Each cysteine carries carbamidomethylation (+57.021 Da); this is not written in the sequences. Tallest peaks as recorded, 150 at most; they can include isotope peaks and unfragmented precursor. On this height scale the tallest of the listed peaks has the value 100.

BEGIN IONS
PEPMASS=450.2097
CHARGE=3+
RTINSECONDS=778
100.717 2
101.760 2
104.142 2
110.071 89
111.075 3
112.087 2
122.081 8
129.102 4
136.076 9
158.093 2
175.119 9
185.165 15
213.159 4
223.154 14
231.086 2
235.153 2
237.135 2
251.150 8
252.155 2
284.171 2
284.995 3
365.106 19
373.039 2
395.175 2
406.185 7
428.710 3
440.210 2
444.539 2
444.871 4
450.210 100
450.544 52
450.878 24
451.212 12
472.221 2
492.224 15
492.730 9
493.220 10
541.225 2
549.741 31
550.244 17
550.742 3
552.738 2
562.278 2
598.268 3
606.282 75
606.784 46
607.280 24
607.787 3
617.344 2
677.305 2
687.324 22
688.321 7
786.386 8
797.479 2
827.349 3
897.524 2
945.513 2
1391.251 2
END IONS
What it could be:
  HLDRGYNSCAR (confidence 0.99)
Mods: only the fixed ones; Error: -2.2 ppm; Backbone bonds with an ion: 7 of 10; Source protein: Arginine-glutamic acid dipeptide repeats protein (RERE, Q9P2R6); Species: Homo sapiens; Neutral mass: 1347.607 Da; Order not shown by the fragments: G5-N7, C9-A10
Ion assignments: 450.210 p^3, 110.071 imm. H, 606.282 y10^2, 450.544 p^3+i, 606.784 y10^2+i, 549.741 y9^2, 450.878 p^3+2i, 550.244 y9^2+i, 492.224 y8^2, 223.154 a2, 451.212 p^3+3i, 493.220 y4, 492.730 y8^2+i, 136.076 imm. Y, 175.119 y1, 251.150 b2, 406.185 y3, 550.742 y9^2+2i, 111.075 imm. H+i, 827.349 y7, 428.710 b7^2, 562.278 b5-NH3, 158.093 y1-NH3, 541.225 y9-NH3^2, 444.539 p-NH3^3, 472.221 b8^2, 252.155 b2+i, 112.087 imm. R-NH3

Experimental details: This one is from Homo sapiens. Protease for the digest: trypsin. Dissociation method: HCD.